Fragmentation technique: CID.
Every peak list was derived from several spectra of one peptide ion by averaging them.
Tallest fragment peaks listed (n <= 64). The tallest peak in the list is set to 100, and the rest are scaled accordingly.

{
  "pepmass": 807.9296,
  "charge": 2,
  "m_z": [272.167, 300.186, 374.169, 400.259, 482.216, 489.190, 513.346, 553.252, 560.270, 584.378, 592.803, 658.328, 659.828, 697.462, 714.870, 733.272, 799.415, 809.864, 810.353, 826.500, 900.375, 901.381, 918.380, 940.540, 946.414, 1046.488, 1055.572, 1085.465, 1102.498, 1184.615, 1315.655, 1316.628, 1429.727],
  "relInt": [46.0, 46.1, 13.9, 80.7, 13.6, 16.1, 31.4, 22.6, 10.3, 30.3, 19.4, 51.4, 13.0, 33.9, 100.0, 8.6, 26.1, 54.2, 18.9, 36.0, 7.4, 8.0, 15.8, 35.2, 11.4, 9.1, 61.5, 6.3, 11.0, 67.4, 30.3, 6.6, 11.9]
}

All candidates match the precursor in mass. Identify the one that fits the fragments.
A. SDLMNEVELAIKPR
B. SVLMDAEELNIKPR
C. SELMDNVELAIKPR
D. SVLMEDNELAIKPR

Answer: D
Per candidate, the matched b and y ions number 8 for A, 10 for B, 8 for C and 17 for D.

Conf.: high
Annotation: 714.870 is y(12)²⁺; 400.259 is y(3); 1184.615 is y(10); 1055.572 is y(9); 658.328 is y(11)²⁺; 300.186 is b(3); 272.167 is y(2); 826.500 is y(7); 940.540 is y(8); 697.462 is y(6); 513.346 is y(4); 584.378 is y(5); 1315.655 is y(11); 799.415 is precursor-NH3²⁺; 592.803 is y(10)²⁺; 489.190 is int. LMED; 918.380 is b(8); 374.169 is int. LME; 1102.498 is b(10); 560.270 is b(5); 901.381 is b(8)-H2O 13C; 900.375 is b(8)-H2O; 1085.465 is b(10)-NH3